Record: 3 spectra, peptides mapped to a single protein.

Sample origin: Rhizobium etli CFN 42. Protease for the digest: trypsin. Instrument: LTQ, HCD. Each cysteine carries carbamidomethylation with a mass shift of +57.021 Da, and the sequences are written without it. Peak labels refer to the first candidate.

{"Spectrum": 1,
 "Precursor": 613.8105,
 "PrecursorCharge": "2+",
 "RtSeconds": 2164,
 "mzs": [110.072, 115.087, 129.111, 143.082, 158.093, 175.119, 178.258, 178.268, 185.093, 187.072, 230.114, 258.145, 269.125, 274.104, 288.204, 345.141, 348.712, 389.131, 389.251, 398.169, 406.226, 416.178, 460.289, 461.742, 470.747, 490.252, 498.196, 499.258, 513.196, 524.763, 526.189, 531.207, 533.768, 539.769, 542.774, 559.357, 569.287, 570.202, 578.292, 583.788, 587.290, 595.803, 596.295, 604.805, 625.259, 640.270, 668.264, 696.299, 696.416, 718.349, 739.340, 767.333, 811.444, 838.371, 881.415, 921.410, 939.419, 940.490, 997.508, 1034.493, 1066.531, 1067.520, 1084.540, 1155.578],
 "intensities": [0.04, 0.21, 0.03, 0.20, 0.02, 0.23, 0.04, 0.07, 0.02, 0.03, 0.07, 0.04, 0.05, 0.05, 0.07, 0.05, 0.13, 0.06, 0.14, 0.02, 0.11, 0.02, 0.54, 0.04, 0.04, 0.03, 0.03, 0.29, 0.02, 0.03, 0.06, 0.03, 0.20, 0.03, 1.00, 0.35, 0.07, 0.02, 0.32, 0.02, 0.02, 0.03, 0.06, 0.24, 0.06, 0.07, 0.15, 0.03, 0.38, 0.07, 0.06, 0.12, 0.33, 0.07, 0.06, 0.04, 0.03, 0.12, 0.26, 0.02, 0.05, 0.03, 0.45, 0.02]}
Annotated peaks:
175.119  y1 +R
288.204  y2 +L
389.251  y3 +T
460.289  y4 +A
559.357  y5 +V
696.416  y6 +H
348.712  y6^2+
811.444  y7 +D
406.226  y7^2+
940.490  y8 +E
470.747  y8^2+
997.508  y9 +G
499.258  y9^2+
1084.540  y10 +S
542.774  y10^2+
1155.578  y11 +A
578.292  y11^2+
143.082  b2 +AA
230.114  b3 +S
416.178  b5 +GE
531.207  b6 +D
668.264  b7 +H
767.333  b8 +V
838.371  b9 +A
939.419  b10 +T
158.093  y1-NH3
461.742  y8-H2O^2+
490.252  y9-H2O^2+
1066.531  y10-H2O
1067.520  y10-NH3
533.768  y10-H2O^2+
569.287  y11-H2O^2+
269.125  b4-H2O
398.169  b5-H2O
513.196  b6-H2O
921.410  b10-H2O
1034.493  b11-H2O
115.087  a2
640.270  a7
739.340  a8
604.805  precursor-H2O^2+
187.072  internal GE
274.104  internal SGE
345.141  internal ASGE
389.131  internal SGED
110.072  imm H
Likeliest peptide: AASGEDHVATLR 0.99

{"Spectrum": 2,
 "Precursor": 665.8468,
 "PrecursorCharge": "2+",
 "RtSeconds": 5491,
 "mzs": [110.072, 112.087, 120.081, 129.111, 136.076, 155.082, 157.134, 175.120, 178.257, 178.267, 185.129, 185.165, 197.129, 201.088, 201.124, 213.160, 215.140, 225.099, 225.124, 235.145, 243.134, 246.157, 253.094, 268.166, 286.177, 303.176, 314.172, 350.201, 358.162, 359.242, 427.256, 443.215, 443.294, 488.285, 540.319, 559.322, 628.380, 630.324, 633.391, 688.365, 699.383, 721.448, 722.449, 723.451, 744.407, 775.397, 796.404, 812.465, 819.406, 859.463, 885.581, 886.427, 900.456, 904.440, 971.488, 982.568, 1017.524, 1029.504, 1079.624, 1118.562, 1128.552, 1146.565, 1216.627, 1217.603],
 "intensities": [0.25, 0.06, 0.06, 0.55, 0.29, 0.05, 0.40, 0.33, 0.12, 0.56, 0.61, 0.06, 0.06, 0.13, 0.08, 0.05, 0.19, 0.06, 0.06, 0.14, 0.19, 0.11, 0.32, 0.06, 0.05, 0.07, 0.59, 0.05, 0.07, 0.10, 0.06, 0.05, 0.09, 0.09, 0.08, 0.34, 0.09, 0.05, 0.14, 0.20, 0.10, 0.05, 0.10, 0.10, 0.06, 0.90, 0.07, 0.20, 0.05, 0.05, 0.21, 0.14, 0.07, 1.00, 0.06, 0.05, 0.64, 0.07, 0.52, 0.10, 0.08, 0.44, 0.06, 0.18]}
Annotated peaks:
175.120  y1 +R
246.157  y2 +A
359.242  y3 +I
488.285  y4 +E
559.322  y5 +A
688.365  y6 +E
775.397  y7 +S
904.440  y8 +E
1017.524  y9 +L
1146.565  y10 +E
1217.603  y11 +A
185.129  b2 +LA
314.172  b3 +E
427.256  b4 +L
886.427  y8-H2O
1128.552  y10-H2O
157.134  a2
286.177  a3
201.088  internal AE
215.140  internal EL-CO
225.124  internal EL-H2O
243.134  internal EL
443.215  internal AELE
112.087  imm R-NH3
Likeliest peptide: LAELESEAEIAR 0.99

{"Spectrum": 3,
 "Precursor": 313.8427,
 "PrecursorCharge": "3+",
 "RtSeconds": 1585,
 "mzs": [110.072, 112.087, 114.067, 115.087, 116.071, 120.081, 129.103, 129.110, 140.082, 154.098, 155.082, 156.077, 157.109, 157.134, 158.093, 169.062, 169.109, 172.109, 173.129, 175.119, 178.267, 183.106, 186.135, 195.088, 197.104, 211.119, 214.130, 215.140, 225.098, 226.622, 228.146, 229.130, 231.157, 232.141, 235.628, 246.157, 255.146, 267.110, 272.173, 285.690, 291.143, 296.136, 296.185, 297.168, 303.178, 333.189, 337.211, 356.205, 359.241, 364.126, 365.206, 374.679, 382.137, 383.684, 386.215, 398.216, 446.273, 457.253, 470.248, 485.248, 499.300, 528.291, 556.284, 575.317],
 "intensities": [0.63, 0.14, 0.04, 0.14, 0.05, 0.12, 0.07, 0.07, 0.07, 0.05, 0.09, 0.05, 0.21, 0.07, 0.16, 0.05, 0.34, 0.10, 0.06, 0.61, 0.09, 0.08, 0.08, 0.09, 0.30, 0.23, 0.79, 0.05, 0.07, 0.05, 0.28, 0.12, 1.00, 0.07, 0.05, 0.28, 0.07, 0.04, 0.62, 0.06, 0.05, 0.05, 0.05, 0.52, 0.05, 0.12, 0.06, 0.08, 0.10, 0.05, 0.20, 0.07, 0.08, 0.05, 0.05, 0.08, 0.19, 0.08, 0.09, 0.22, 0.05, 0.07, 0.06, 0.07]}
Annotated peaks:
175.119  y1 +R
246.157  y2 +A
359.241  y3 +L
446.273  y4 +S
575.317  y5 +E
228.146  b2 +AR
365.206  b3 +H
183.106  b3^2+
291.143  b5^2+ +ES
157.109  y1-H2O
158.093  y1-NH3
229.130  y2-NH3
211.119  b2-NH3
337.211  a3
110.072  imm H
112.087  imm R-NH3
Likeliest peptide: ARHESLAR 0.99

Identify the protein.
Chromosome partition protein Smc (smc, Q2KBH5).

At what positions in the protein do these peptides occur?
LAELESEAEIAR (638-649), ARHESLAR (768-775), AASGEDHVATLR (798-809).

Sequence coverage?
Residue count: 32 covered of 1153 total (3%).